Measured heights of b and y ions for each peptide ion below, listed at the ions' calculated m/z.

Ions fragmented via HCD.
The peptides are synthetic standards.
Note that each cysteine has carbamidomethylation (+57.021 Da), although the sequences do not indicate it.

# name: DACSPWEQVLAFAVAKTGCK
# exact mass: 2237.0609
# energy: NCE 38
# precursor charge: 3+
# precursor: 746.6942
mz|abundance (%)|Ion
147.113|29|y1
187.071|93|b2
307.143|16|y2
347.102|84|b3
364.165|34|y3
382.210|3|y7++
417.729|3|y8++
434.134|3|b4
465.213|83|y4
491.263|12|y9++
531.187|3|b5
583.324|3|y11++
593.308|71|y5
664.345|100|y6
761.408|5|y14++
763.413|61|y7
834.450|79|y8
854.448|9|y15++
902.974|14|y16++
981.519|74|y9
1052.556|83|y10
1165.640|78|y11
1264.708|31|y12
1392.767|15|y13
1521.809|11|y14

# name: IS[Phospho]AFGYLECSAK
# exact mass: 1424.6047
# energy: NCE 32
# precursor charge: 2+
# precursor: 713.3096
mz|abundance (%)|Ion
147.113|8|y1
218.150|5|y2
281.090|7|b2
305.182|7|y3
352.127|3|b3
465.213|34|y4
537.750|5|y9++
594.255|36|y5
707.339|54|y6
870.403|29|y7
927.424|100|y8
1074.492|45|y9
1145.530|15|y10
1312.528|4|y11

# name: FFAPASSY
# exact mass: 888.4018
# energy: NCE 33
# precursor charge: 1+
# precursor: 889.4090
mz|abundance (%)|Ion
182.081|17|y1
269.113|14|y2
295.144|32|b2
356.145|18|y3
366.181|12|b3
427.182|5|y4
463.234|3|b4
524.235|100|y5
534.271|3|b5
595.272|16|y6

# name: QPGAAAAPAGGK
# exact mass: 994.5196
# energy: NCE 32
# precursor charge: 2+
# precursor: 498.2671
mz|abundance (%)|Ion
147.113|13|y1
204.134|13|y2
226.119|7|b2
261.156|26|y3
283.140|5|b3
321.682|2|y8++
332.193|7|y4
425.214|3|b5
429.246|100|y5
434.238|6|y11++
500.283|50|y6
571.320|82|y7
642.357|64|y8
713.394|5|y9
770.416|37|y10
849.421|6|b11

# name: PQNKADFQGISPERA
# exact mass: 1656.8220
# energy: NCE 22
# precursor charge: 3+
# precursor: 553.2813
mz|abundance (%)|Ion
226.119|11|b2
236.629|4|y4++
246.156|3|y2
280.145|9|y5++
327.664|6|b6++
336.687|4|y6++
340.162|2|b3
375.199|2|y3
401.198|7|b7++
429.227|8|y8++
465.227|34|b8++
468.257|5|b4
472.251|44|y4
493.738|25|b9++
502.762|8|y9++
539.294|9|b5
550.280|42|b10++
559.283|100|y5
593.796|17|b11++
654.321|7|b6
672.367|13|y6
716.863|22|y13++
729.389|63|y7
780.892|6|y14++
784.894|3|b14++
801.389|6|b7
857.448|4|y8
986.469|6|b9

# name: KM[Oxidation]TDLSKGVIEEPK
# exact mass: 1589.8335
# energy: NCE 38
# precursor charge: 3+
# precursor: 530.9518
mz|abundance (%)|Ion
147.113|15|y1
244.166|100|y2
276.138|4|b2
373.208|5|y3
377.185|2|b3
439.226|4|b8++
450.263|3|y8++
488.760|2|b9++
492.212|10|b4
493.779|2|y9++
502.251|13|y4
545.302|2|b10++
550.322|1|y10++
605.296|8|b5
607.835|2|y11++
615.335|20|y5
658.359|3|y12++
692.328|5|b6
714.403|5|y6
731.877|1|y13++
771.425|30|y7
820.423|2|b7
899.520|4|y8
986.552|4|y9

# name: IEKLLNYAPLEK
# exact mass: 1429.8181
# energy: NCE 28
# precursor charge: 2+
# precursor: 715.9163
mz|abundance (%)|Ion
147.113|62|y1
243.134|30|b2
276.155|27|y2
371.229|27|b3
484.313|50|b4
486.292|100|y4
557.329|43|y5
594.853|63|y10++
720.393|23|y6
834.436|65|y7
945.540|19|b8
947.520|83|y8
1060.604|47|y9

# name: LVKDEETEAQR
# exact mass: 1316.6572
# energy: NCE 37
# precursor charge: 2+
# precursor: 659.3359
mz|abundance (%)|Ion
175.119|16|y1
213.160|7|b2
303.178|4|y2
374.215|18|y3
456.282|5|b4
503.257|8|y4
553.260|51|y9++
602.794|6|y10++
604.305|28|y5
733.348|26|y6
862.390|49|y7
977.417|100|y8
1105.512|42|y9
1204.580|3|y10

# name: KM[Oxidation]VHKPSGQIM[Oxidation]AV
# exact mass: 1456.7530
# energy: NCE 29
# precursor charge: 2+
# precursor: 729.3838
mz|abundance (%)|Ion
118.086|2|y1
189.123|5|y2
276.138|9|b2
336.159|39|y3
375.206|14|b3
449.243|10|y4
505.266|10|b9++
512.265|27|b4
561.808|33|b10++
635.326|100|b11++
640.360|54|b5
670.844|86|b12++
818.408|56|y8
824.445|5|b7
946.503|19|y9
1009.525|15|b9
1083.562|13|y10
1122.609|27|b10
1182.630|9|y11

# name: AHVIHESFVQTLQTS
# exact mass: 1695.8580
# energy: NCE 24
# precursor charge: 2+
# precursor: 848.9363
mz|abundance (%)|Ion
106.050|4|y1
207.098|7|y2
209.103|11|b2
308.172|10|b3
335.156|35|y3
421.256|5|b4
448.240|7|y4
461.233|2|b8++
510.767|4|b9++
549.288|10|y5
558.315|6|b5
574.796|29|b10++
625.320|78|b11++
638.812|1|y11++
677.346|12|y6
681.862|35|b12++
687.357|10|b6
745.891|100|b13++
774.389|13|b7
776.415|3|y7
796.415|74|b14++
921.458|13|b8
1020.526|48|b9
1148.585|35|b10
1249.632|16|b11
1276.617|3|y11
1362.716|24|b12
1389.701|2|y12
1488.769|2|y13
1490.775|4|b13

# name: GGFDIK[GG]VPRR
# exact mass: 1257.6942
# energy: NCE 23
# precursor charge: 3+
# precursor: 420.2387
mz|abundance (%)|Ion
115.050|6|b2
175.119|2|y1
262.119|3|b3
264.174|2|y4++
377.146|4|b4
385.243|17|y5++
428.273|1|y3
441.785|33|y6++
499.299|100|y7++
572.833|38|y8++
601.344|3|y9++

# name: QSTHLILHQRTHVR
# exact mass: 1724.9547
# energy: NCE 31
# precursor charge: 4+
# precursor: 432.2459
mz|abundance (%)|Ion
175.119|23|y1
216.098|3|b2
274.187|4|y2
284.148|1|b5++
311.842|21|y7+++
334.701|4|y5++
349.537|9|y8+++
387.232|6|y9+++
398.730|51|y6++
411.246|3|y3
424.926|11|y10+++
454.204|4|b4
467.260|100|y7++
470.613|35|y11+++
504.295|9|y12+++
512.294|6|y4
517.955|1|b13+++
523.802|99|y8++
533.306|12|y13+++
567.289|5|b5
580.344|81|y9++
636.886|57|y10++
705.415|6|y11++
776.429|7|b13++